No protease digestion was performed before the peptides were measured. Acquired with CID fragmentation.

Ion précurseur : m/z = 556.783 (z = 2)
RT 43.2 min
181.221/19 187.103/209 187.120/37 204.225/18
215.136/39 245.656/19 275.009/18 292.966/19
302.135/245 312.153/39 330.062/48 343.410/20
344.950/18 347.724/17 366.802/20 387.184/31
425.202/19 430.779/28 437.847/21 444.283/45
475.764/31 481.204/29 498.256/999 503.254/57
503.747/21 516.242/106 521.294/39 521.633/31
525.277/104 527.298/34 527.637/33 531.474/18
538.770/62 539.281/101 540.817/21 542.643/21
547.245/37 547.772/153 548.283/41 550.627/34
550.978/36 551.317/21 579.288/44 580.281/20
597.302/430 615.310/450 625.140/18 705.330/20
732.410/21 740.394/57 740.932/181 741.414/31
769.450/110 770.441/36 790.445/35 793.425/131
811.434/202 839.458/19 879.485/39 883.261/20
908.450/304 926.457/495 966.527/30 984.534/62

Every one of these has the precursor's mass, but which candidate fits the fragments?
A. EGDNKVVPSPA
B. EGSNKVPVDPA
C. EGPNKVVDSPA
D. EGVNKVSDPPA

Best fit: B
Matches (b and y ions) = 1 for A, 7 for B, 1 for C and 1 for D.

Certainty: confident, 98%
Fragment annotation: 498.256: y5; 926.457: b9; 615.310: b6; 597.302: b6-18; 908.450: b9-18; 302.135: y3; 811.434: b8; 547.772: precursor-18^2; 793.425: b8-18; 516.242: b5; 503.254: b10-18^2; 312.153: int PVD; 503.747: b10-17^2; 839.458: y8